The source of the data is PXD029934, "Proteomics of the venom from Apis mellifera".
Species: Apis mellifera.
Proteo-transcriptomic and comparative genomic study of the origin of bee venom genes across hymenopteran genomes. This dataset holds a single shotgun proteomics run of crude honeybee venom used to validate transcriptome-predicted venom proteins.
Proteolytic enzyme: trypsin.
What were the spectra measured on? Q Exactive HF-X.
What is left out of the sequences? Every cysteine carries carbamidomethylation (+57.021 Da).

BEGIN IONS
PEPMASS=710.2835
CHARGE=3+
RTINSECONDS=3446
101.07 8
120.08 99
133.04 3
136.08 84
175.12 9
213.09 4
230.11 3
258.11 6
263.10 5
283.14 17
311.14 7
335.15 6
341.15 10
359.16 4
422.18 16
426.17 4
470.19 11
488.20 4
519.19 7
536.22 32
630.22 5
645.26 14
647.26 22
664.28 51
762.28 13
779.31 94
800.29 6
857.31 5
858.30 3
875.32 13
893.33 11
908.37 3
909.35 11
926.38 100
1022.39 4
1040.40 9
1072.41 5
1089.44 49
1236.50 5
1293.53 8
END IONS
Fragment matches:
175.12 y1
335.15 y2
422.18 y3
536.22 y4
664.28 y5
779.31 y6
926.38 y7
1089.44 y8
1236.50 y9
1293.53 y10
359.16 b3
488.20 b4
893.33 b8
1040.40 b9
519.19 y4-NH3
647.26 y5-NH3
762.28 y6-NH3
908.37 y7-H2O
909.35 y7-NH3
1072.41 y8-NH3
213.09 b2-H2O
341.15 b3-H2O
470.19 b4-H2O
630.22 b5-H2O
875.32 b8-H2O
1022.39 b9-H2O
230.11 internal TQ
258.11 internal QE
263.10 internal FD
283.14 internal FY-CO
311.14 internal FY
426.17 internal YFD
101.07 immonium Q
120.08 immonium F
133.04 immonium C(cam)
136.08 immonium Y
Proposed peptide: ETQECSTGFYFDQNSCR (confident)
Molecular formula: C87H125N25O34S2
Mass error: +1.2 ppm
Share of listed intensity explained: 96%
Cleavages seen: 12 of 16
Source protein: Uncharacterized protein LOC408666 (408666, A0A7M7M3X6)
Protein positions: 251-267